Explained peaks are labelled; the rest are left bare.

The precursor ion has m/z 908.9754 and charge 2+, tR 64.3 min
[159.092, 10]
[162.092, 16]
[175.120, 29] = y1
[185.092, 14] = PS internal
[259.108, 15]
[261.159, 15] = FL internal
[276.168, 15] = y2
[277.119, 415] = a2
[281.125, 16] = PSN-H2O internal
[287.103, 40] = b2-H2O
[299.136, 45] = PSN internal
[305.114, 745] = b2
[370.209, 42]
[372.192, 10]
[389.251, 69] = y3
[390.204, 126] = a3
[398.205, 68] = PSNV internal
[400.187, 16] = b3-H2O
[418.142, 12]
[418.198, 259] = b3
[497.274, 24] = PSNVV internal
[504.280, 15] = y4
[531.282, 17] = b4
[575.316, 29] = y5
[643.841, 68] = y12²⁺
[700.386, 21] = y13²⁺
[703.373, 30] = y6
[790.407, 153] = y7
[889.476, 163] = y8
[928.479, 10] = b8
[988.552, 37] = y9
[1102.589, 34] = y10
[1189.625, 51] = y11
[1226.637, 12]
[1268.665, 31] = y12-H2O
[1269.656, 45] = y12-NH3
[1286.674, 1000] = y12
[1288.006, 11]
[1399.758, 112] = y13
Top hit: (+42.01)-DFLLPSNVVSQADLTR (75%)
Observed mass: 1815.936 Da

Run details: Biological source: Fusarium graminearum. The sample: extract: stress granule-enriched fraction. Cleaved with trypsin. Instrument | Q Exactive.